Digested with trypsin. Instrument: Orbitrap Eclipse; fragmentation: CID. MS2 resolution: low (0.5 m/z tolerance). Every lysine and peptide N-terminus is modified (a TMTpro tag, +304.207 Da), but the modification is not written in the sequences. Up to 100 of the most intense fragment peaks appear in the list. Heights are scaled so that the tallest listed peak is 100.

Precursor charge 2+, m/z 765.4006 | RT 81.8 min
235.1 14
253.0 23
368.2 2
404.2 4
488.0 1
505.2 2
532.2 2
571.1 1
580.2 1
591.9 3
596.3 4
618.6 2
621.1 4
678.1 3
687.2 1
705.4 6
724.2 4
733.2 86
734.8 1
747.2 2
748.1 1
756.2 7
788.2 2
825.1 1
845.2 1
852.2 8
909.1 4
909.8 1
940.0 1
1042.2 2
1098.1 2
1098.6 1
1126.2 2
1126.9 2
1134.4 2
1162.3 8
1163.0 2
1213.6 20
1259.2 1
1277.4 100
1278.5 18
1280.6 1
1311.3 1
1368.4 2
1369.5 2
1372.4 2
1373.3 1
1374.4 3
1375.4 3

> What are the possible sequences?
- VTSLM[Oxidation]GPGVDPH, very strong, 99%

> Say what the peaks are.
253.0 y2 +PH, 368.2 y3 +D, 621.1 y6 +PGV, 678.1 y7 +G, 1126.2 y11, 404.2 b1 +V, 591.9 b3 +TS, 705.4 b4 +L, 852.2 b5 +M[Oxidation], 909.1 b6 +G, 1162.3 b9 +PGV, 1277.4 b10 +D, 1374.4 b11 +P, 235.1 y2-H2O, 756.2 precursor-H2O(2+), 1278.5 b10+i, 1375.4 b11+i

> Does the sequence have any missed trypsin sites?
It has none.

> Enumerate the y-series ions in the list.
y2, y3, y6, y7 and y11.

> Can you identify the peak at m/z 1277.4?
The peak at m/z 1277.4 is b10: the first 10 residues (VTSLMGPGVD), charge 1+.

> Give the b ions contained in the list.
b1, b3, b4, b5, b6, b9, b10 and b11.